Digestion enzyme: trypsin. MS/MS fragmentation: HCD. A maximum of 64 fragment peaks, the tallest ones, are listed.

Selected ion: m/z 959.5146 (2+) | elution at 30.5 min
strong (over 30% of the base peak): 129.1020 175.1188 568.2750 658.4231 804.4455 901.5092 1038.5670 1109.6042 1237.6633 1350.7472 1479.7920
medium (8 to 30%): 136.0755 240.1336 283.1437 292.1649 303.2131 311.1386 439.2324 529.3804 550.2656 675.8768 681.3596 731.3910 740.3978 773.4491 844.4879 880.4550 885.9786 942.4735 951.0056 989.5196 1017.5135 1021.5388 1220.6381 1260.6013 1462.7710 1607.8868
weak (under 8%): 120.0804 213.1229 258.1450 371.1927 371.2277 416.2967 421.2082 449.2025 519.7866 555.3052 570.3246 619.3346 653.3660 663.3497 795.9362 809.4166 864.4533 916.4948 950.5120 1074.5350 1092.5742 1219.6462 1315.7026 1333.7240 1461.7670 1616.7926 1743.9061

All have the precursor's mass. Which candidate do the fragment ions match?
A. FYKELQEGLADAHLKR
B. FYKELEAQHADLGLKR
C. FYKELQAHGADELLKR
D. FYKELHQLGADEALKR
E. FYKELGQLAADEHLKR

The answer is C. Matched b and y ions: 20 for A, 17 for B, 31 for C, 18 for D and 17 for E.

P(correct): 0.99
Fragment ions:
mz,ion
175.1188,y1
303.2131,y2
416.2967,y3
529.3804,y4
658.4231,y5
773.4491,y6
844.4879,y7
901.5092,y8
1038.5670,y9
519.7866,y9++
1109.6042,y10
555.3052,y10++
1237.6633,y11
619.3346,y11++
1350.7472,y12
675.8768,y12++
1479.7920,y13
740.3978,y13++
1607.8868,y14
804.4455,y14++
885.9786,y15++
311.1386,b2
439.2324,b3
568.2750,b4
681.3596,b5
809.4166,b6
880.4550,b7
1017.5135,b8
1074.5350,b9
1260.6013,b11
1743.9061,b15
1021.5388,y9-NH3
1092.5742,y10-NH3
1219.6462,y11-H2O
1220.6381,y11-NH3
1333.7240,y12-NH3
1461.7670,y13-H2O
1462.7710,y13-NH3
731.3910,y13-H2O++
795.9362,y14-NH3++
550.2656,b4-H2O
663.3497,b5-H2O
283.1437,a2
653.3660,a5
989.5196,a8
950.5120,precursor-H2O++
951.0056,precursor-NH3++
240.1336,internal KE-H2O
258.1450,internal KE
292.1649,internal YK
371.1927,internal ELQ
371.2277,internal KEL
421.2082,internal YKE
120.0804,immonium F
136.0755,immonium Y